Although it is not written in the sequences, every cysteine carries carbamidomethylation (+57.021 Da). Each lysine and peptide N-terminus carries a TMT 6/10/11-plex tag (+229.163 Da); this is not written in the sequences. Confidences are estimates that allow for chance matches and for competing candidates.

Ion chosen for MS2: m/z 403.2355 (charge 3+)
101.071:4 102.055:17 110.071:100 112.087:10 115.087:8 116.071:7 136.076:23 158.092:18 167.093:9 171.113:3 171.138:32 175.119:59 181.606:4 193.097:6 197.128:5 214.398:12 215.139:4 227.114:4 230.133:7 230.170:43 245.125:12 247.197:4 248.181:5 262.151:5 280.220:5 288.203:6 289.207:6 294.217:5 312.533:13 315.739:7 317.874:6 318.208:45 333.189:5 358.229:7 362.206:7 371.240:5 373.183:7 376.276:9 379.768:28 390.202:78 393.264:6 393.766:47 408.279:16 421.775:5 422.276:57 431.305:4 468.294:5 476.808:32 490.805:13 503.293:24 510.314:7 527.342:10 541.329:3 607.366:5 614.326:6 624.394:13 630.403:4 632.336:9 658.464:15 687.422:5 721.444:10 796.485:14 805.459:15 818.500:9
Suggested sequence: CPPPPVRR - 0.99
Mods: only the fixed ones
Molecular formula: C50[13C]4H91N16[15N]O12S
Calculated mass: 1206.6858 Da
Mass error: -1.0 ppm
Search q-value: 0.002
Organism: Homo sapiens
Neutral mass: 1206.685 Da
Order taken from the database: P5-R7
Peak labels: 390.202 -> b(1), 175.119 -> y(1), 230.170 -> tag ion, 158.092 -> y(1)-NH3, 624.394 -> y(5), 527.342 -> y(4), 112.087 -> Imm-R-NH3, 721.444 -> y(6), 818.500 -> y(7), 362.206 -> a(1), 510.314 -> y(4)-NH3, 607.366 -> y(5)-NH3

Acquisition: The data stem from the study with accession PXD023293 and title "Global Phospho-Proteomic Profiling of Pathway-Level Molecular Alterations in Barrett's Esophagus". Origin (species): Homo sapiens. Sample details: material: esophageal biopsy; multiplexed: Barrett's esophagus, paired adjacent normal and non-Barrett's control biopsies. Protease used: trypsin. Data were collected on Q Exactive HF-X. Multiply charged fragments may be listed at their singly charged m/z, since the data were charge-deconvoluted.